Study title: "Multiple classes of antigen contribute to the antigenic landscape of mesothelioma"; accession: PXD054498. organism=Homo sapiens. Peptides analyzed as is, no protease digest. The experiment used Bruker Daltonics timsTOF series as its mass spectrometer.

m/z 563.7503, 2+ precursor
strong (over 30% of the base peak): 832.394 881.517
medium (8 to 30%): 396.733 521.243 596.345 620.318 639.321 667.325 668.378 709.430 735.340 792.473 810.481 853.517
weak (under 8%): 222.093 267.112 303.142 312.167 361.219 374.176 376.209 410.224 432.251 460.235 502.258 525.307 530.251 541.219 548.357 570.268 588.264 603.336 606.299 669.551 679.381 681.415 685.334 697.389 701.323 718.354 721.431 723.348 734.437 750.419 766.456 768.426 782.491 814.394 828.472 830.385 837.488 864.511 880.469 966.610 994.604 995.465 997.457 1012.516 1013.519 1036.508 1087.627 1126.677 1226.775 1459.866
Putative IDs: {"MYPDVFAHF": "99%"}
Modified residues: none; Error: -8.3 ppm; Bonds covered: 7 of 8; Protein match: Pyruvate carboxylase, mitochondrial (PC, P11498); Position in protein: 1012-1020; Precursor neutral mass: 1125.486 Da; Order taken from the database: H8-F9
Ions assigned: a2 = 267.112, y2 = 303.142, y3 = 374.176, y4 = 521.243, int PDVFA = 530.251, b5-H2O = 588.264, y5 = 620.318, y6 = 735.340, y7-H2O = 814.394, y7 = 832.394, y8 = 995.465
Further peaks fit a co-eluting peptide: APRTVALTALL (2+, m/z 563.35): b5 = 525.307, b6 = 596.345, b7 = 709.430, b8 = 810.481, b9 = 881.517, b10 = 994.604